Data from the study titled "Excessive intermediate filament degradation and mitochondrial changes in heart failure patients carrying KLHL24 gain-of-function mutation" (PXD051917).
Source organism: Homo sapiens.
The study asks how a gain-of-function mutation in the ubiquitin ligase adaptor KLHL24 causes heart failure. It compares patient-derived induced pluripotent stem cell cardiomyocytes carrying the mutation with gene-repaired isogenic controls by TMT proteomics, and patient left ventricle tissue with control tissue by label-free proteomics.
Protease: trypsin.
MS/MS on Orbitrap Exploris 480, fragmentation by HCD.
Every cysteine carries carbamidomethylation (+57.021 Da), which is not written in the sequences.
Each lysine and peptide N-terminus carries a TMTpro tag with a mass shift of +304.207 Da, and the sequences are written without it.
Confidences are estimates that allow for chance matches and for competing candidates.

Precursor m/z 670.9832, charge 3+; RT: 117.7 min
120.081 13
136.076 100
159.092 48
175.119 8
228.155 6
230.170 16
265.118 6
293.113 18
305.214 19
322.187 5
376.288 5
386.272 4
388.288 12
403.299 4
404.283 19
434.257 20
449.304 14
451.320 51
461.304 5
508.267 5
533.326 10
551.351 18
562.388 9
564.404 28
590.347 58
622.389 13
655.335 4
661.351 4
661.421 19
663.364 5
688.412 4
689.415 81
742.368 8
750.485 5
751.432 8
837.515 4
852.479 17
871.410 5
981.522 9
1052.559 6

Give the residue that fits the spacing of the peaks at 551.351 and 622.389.
Delta = 71.038; match: alanine (A) (residue mass 71.037).

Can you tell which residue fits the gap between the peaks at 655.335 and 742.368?
The step is 87.033; serine (S) has residue mass 87.032 and matches it.

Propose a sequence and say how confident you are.
#1 VFAECNDESFWFR (prob. 99%)

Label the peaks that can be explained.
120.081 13 Imm-F
136.076 100 unassigned
159.092 48 Imm-W
175.119 8 y1
228.155 6 unassigned
230.170 16 unassigned
265.118 6 unassigned
293.113 18 unassigned
305.214 19 tag ion
322.187 5 y2
376.288 5 a1
386.272 4 unassigned
388.288 12 unassigned
403.299 4 unassigned
404.283 19 b1
434.257 20 unassigned
449.304 14 unassigned
451.320 51 unassigned
461.304 5 unassigned
508.267 5 y3
533.326 10 unassigned
551.351 18 b2
562.388 9 unassigned
564.404 28 unassigned
590.347 58 unassigned
622.389 13 b3
655.335 4 y4
661.351 4 unassigned
661.421 19 unassigned
663.364 5 unassigned
688.412 4 unassigned
689.415 81 unassigned
742.368 8 y5
750.485 5 unassigned
751.432 8 b4
837.515 4 unassigned
852.479 17 unassigned
871.410 5 y6
981.522 9 unassigned
1052.559 6 unassigned

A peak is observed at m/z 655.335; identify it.
The ion observed at m/z 655.335 is y4. It represents the last 4 residues (FWFR), charge 1+.

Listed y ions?
y1, y2, y3, y4, y5 and y6.

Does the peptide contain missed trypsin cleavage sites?
No missed cleavages.

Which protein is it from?
OCIA domain-containing protein 1 (OCIAD1, Q9NX40), residues 34 to 46.